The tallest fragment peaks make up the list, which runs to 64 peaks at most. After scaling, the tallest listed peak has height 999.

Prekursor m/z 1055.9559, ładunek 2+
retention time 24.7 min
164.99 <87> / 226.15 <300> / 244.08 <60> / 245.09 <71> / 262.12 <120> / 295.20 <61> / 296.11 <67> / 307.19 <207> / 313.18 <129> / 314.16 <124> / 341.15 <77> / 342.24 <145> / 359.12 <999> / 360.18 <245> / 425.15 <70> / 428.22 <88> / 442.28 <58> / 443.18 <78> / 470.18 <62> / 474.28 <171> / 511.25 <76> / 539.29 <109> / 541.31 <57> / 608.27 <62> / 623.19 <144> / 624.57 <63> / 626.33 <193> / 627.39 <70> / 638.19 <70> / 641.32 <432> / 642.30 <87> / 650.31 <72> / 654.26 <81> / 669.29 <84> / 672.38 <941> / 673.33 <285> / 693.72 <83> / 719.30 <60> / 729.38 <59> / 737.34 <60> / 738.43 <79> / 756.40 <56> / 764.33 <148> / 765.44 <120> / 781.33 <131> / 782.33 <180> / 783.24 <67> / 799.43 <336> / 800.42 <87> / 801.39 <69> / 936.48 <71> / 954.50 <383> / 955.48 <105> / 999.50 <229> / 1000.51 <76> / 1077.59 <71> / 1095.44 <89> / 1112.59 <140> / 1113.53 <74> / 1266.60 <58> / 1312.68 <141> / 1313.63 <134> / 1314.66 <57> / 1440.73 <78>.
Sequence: LDGSNPTNPTDPTEPTDPQD (confidence 90%)
Formula: C86H131N23O39 | Calculated monoisotopic mass: 2109.8975 Da | Precursor mass error: -0.1 ppm | Share of listed intensity explained: 54% | Organism: Ruminiclostridium cellulolyticum | Neutral mass: 2109.897 Da | Specificity: one end was not made by the enzyme | Order not fixed by the main ion series: L1-N8, P9-D11, P12-T13, P15-T16, Q19-D20
Ions assigned: [(359.12, "y3"), (672.38, "y6"), (799.43, "b8"), (673.33, "y6 iso1"), (360.18, "y3 iso1"), (999.50, "y9"), (782.33, "b8-17"), (474.28, "y4"), (342.24, "y3-17"), (1312.68, "y12"), (1112.59, "b11"), (1313.63, "y12 iso1"), (781.33, "b8-18"), (262.12, "y2"), (1095.44, "b11-17"), (800.42, "b8 iso1"), (654.26, "y6-18"), (341.15, "y3-18"), (1000.51, "y9 iso1"), (1113.53, "b11 iso1"), (245.09, "y2-17"), (801.39, "y7"), (783.24, "b8-17 iso1"), (470.18, "b5-17"), (244.08, "y2-18")]

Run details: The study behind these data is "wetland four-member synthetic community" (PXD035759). The sample: organism: Ruminiclostridium cellulolyticum + Desulfovibrio vulgaris + Methanospirillum hungatei + Methanosaeta concilii; strain: H10 + Hildenborough + JF-1 + GP6; material: cells (quad-culture cell pellet); medium: modified VM medium with 10 g/L cellulose. Digestion: trypsin. The spectra come from LTQ Orbitrap Elite, and fragmentation was by HCD. Fragment m/z values are accurate only to about 0.5.